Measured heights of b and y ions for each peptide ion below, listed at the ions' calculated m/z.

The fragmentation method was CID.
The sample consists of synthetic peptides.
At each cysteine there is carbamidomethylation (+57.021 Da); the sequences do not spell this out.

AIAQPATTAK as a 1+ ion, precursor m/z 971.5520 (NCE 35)
319.198 <2> = y3
384.224 <2> = b4
420.245 <9> = y4
481.277 <1> = b5
491.282 <2> = y5
552.314 <7> = b6
588.335 <100> = y6
653.362 <6> = b7
716.394 <3> = y7
754.409 <8> = b8
787.431 <24> = y8
825.446 <8> = b9
900.515 <2> = y9

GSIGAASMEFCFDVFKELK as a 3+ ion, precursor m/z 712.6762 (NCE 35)
315.166 <1> = b4
386.203 <2> = b5
457.241 <1> = b6
544.273 <2> = b7
593.302 <1> = y9++
664.403 <35> = y5
666.836 <4> = y10++
675.313 <4> = b8
731.358 <4> = y11++
796.878 <10> = y12++
804.356 <2> = b9
840.394 <27> = y13++
875.913 <41> = y14++
911.431 <26> = y15++
938.916 <4> = b17++
939.942 <100> = y16++
996.484 <8> = y17++

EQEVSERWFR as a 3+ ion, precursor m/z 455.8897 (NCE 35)
332.688 <2> = y4++
397.209 <7> = y5++
440.725 <100> = y6++
490.259 <18> = y7++
508.267 <2> = y3
554.780 <24> = y8++

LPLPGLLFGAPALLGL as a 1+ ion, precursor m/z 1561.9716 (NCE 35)
478.302 <2> = b5
583.381 <9> = y6
591.386 <4> = b6
704.471 <6> = b7
711.440 <2> = y8
851.539 <15> = b8
858.508 <6> = y9
908.560 <8> = b9
971.592 <3> = y10
979.598 <100> = b10
1076.650 <4> = b11
1084.677 <2> = y11
1141.698 <1> = y12
1238.751 <71> = y13
1351.835 <9> = y14
1373.855 <2> = b14
1448.888 <4> = y15

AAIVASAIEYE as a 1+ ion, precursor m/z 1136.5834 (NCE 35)
426.271 <1> = b5
513.303 <2> = b6
553.250 <2> = y4
584.340 <17> = b7
624.288 <3> = y5
697.424 <31> = b8
711.320 <5> = y6
782.357 <5> = y7
826.467 <59> = b9
881.425 <3> = y8
989.530 <100> = b10

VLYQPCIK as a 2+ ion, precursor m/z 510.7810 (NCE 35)
213.160 <24> = b2
260.197 <2> = y2
376.223 <9> = b3
404.705 <35> = y6++
420.228 <1> = y3
461.247 <5> = y7++
504.282 <7> = b4
517.280 <19> = y4
645.339 <14> = y5
808.402 <100> = y6
874.449 <7> = b7
921.486 <3> = y7

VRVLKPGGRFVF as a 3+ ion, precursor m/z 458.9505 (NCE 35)
166.086 <4> = y1
347.242 <5> = b6++
355.245 <4> = b3
390.214 <100> = y7++
404.264 <10> = b8++
468.329 <19> = b4
555.848 <3> = b10++
596.424 <47> = b5
605.383 <11> = b11++
625.346 <3> = y5
638.388 <4> = y11++
682.367 <11> = y6
779.420 <21> = y7

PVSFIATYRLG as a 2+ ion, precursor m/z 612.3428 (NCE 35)
189.123 <2> = y2
197.128 <11> = b2
284.160 <12> = b3
345.224 <10> = y3
431.229 <20> = b4
508.288 <22> = y4
518.285 <100> = b9++
544.313 <32> = b5
574.827 <32> = b10++
680.373 <80> = y6
716.398 <6> = b7
793.457 <28> = y7
879.461 <2> = b8
940.525 <12> = y8
1027.557 <60> = y9
1035.562 <10> = b9
1126.625 <2> = y10

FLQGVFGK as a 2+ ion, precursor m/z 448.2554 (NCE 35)
204.134 <5> = y2
261.160 <47> = b2
318.179 <10> = y6++
351.203 <15> = y3
389.218 <18> = b3
507.293 <64> = y5
545.308 <6> = b5
635.351 <100> = y6
692.377 <4> = b6
748.435 <8> = y7
749.398 <4> = b7